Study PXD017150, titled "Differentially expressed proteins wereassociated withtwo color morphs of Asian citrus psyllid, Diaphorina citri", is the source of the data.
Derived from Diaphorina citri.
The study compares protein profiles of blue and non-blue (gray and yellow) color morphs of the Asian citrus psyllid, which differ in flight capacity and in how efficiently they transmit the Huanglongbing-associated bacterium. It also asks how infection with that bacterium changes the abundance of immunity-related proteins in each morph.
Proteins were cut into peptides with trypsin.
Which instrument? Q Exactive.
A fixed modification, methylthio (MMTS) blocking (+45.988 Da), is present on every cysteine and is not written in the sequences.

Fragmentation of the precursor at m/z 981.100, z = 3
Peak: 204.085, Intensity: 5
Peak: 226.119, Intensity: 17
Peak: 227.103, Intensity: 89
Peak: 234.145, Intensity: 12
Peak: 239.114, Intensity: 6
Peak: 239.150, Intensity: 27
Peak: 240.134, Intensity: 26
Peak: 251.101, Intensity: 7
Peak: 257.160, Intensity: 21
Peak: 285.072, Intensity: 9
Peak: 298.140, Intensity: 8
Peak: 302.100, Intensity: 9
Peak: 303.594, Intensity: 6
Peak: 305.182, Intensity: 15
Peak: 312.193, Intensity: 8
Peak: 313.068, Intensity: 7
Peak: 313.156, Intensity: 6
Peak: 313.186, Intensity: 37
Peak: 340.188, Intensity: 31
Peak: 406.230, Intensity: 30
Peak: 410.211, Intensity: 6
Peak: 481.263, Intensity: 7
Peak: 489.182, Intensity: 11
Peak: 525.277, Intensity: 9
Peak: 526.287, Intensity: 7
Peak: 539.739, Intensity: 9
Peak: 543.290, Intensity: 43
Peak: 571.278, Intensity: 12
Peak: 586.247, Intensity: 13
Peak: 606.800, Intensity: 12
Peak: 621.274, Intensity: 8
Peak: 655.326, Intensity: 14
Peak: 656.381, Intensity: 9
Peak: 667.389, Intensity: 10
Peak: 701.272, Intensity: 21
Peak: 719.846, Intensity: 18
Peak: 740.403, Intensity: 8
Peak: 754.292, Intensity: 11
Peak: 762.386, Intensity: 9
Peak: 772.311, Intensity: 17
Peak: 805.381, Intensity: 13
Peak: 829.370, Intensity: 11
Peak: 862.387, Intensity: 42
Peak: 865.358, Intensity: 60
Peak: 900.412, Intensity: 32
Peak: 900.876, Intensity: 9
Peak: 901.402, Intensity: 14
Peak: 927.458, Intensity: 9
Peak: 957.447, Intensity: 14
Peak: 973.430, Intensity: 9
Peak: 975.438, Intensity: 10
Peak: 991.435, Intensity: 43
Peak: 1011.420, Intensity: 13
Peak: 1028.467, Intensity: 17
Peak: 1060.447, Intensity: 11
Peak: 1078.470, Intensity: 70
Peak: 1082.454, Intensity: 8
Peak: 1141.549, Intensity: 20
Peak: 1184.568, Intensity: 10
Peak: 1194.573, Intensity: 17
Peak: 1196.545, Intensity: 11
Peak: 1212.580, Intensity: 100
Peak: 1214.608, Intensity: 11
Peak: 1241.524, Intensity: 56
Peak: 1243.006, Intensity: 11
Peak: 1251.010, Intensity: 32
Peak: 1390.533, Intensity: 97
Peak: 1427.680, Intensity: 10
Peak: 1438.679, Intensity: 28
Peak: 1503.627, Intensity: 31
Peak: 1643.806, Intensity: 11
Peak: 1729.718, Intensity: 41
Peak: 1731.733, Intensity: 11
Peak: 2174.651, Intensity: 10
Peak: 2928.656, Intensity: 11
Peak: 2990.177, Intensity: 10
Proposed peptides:
- AIQKPQSSADDAPEICYSEGCIHTASK, 99%
Chemical formula: C121H193N33O44S4; Matched intensity: 74%; Cleavages seen: 17 of 26; Order not shown by the fragments: A1-Q3, P5-D11, S26-K27
Fragment matches: 234.15 y2, 305.18 y3, 406.23 y4, 543.29 y5, 656.38 y6, 805.38 y7, 862.39 y8, 991.44 y9, 1078.47 y10, 539.74 y10 2+, 1241.52 y11, 621.27 y11 2+, 1390.53 y12, 1503.63 y13, 1729.72 y15, 865.36 y15 2+, 900.88 y16 2+, 1251.01 y23 2+, 313.19 b3, 1141.55 b11, 571.28 b11 2+, 1212.58 b12, 606.80 b12 2+, 655.33 b13 2+, 1438.68 b14, 719.85 b14 2+, 525.28 y5-H2O, 973.43 y9-H2O, 1060.45 y10-H2O, 1194.57 b12-H2O, 975.44 parent-NH3 3+, 226.12 internal PQ, 227.10 internal PE, 239.11 internal HT, 251.10 internal YS, 257.16 internal QK, 285.07 internal CY-CO, 298.14 internal APE, 302.10 internal ADD, 313.07 internal CY, 340.19 internal PEI, 489.18 internal PEIC, 586.25 internal PQSSAD